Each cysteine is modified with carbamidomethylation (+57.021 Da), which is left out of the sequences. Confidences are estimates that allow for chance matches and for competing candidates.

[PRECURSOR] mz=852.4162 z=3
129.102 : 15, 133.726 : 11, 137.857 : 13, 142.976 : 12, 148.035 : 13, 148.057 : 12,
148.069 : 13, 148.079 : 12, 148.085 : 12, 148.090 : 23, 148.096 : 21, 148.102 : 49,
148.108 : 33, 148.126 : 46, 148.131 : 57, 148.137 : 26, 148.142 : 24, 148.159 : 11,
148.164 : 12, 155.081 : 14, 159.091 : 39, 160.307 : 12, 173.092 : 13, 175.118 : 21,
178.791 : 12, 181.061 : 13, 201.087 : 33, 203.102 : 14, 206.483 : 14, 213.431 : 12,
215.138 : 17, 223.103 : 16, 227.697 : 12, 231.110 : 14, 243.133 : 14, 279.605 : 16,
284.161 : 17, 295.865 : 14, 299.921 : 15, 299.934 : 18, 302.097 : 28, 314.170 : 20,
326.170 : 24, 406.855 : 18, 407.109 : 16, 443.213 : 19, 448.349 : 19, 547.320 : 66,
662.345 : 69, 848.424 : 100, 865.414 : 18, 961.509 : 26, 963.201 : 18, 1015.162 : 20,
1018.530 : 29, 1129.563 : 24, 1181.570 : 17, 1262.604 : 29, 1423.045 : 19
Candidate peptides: {"EALETFMKETIDEGLWDTLSAR": "90%"}
Mods: none | Formula: C112H175N27O39S | Theoretical neutral mass: 2554.2261 Da | Error: +0.3 ppm | Matched intensity: 38% | Bonds covered: 10 of 21 | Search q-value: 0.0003 | Protein: Glucose-6-phosphate 1-dehydrogenase (zwf, Q8XCJ6) | Residues: 64-85 | Species: Escherichia coli | Residues whose order the peaks leave open: E1-A2, T5-I11, D12-E13, T18-A21
Fragment matches:
129.102 : 15 = ?, 133.726 : 11 = ?, 137.857 : 13 = ?, 142.976 : 12 = ?, 148.035 : 13 = ?, 148.057 : 12 = ?,
148.069 : 13 = ?, 148.079 : 12 = ?, 148.085 : 12 = ?, 148.090 : 23 = ?, 148.096 : 21 = ?, 148.102 : 49 = ?,
148.108 : 33 = ?, 148.126 : 46 = ?, 148.131 : 57 = ?, 148.137 : 26 = ?, 148.142 : 24 = ?, 148.159 : 11 = ?,
148.164 : 12 = ?, 155.081 : 14 = ?, 159.091 : 39 = immonium W, 160.307 : 12 = ?, 173.092 : 13 = a2, 175.118 : 21 = y1,
178.791 : 12 = ?, 181.061 : 13 = ?, 201.087 : 33 = b2, 203.102 : 14 = ?, 206.483 : 14 = ?, 213.431 : 12 = ?,
215.138 : 17 = ?, 223.103 : 16 = ?, 227.697 : 12 = ?, 231.110 : 14 = ?, 243.133 : 14 = ?, 279.605 : 16 = ?,
284.161 : 17 = ?, 295.865 : 14 = ?, 299.921 : 15 = ?, 299.934 : 18 = ?, 302.097 : 28 = internal DEG, 314.170 : 20 = b3,
326.170 : 24 = ?, 406.855 : 18 = ?, 407.109 : 16 = ?, 443.213 : 19 = b4, 448.349 : 19 = ?, 547.320 : 66 = y5,
662.345 : 69 = y6, 848.424 : 100 = y7, 865.414 : 18 = ?, 961.509 : 26 = y8, 963.201 : 18 = ?, 1015.162 : 20 = ?,
1018.530 : 29 = y9, 1129.563 : 24 = y10-H2O, 1181.570 : 17 = ?, 1262.604 : 29 = y11, 1423.045 : 19 = ?

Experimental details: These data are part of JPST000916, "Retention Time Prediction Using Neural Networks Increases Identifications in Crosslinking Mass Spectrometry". Sample organism: Escherichia coli. E. coli K-12 lysate SEC-fractionated, crosslinked with DSS, pooled, reduced/alkylated, LysC/trypsin digested, SCX and hSAX fractionated; nano-RP C18 50 cm LC, Q Exactive HF (or Fusion Lumos), top10 stepped-HCD, precursors z=3-6. The sample: material: Fanconi anaemia monoubiquitin ligase complex; extract: SCX fractionation; fraction: SCX 25 to 28. The digest was prepared with trypsin.